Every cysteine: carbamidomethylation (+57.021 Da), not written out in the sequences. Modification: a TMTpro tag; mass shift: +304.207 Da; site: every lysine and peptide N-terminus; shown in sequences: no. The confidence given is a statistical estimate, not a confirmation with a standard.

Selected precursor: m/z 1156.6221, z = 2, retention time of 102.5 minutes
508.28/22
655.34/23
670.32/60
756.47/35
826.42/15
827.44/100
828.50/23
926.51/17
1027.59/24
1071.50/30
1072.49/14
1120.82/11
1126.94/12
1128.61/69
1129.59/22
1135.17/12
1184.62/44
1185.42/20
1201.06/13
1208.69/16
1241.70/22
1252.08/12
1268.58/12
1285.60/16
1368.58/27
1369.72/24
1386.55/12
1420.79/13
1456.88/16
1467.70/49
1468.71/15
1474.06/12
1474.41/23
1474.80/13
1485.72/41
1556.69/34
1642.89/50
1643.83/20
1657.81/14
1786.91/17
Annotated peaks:
  508.28 y2
  655.34 y3
  670.32 b3
  756.47 y4
  827.44 y5
  828.50 y5 isotope
  926.51 y6
  1027.59 y7
  1071.50 b6
  1072.49 b6 isotope
  1128.61 y8
  1129.59 y8 isotope
  1184.62 b7
  1185.42 b7 isotope
  1241.70 y9
  1268.58 b8-NH3
  1285.60 b8
  1368.58 b9-H2O
  1369.72 y10
  1386.55 b9
  1456.88 y11
  1467.70 b10-H2O
  1485.72 b10
  1556.69 b11
  1642.89 y12
  1643.83 y12 isotope
  1657.81 b12
  1786.91 b13-H2O
Matches:
* SYDWSQITTVATFGK (99%)
Elemental formula: C94[13C]14H164N20[15N]4O31
Calculated monoisotopic mass: 2311.2345 Da
Precursor error: -2.1 ppm
Share of listed intensity explained: 84%
Backbone bonds with an ion: 11 of 14
Measured neutral mass: 2311.230 Da

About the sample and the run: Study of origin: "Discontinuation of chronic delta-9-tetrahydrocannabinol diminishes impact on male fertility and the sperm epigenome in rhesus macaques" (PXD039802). Sample source (organism): Macaca mulatta. Recorded for this sample: run type: fraction series; material: seminal fluid; mixed conditions: pre-THC, moderate THC, heavy THC and post-discontinuation samples plus pooled reference. Peptides were generated by digestion with trypsin. Which instrument? Orbitrap Fusion. The fragment scans are low resolution (about ±0.5 m/z).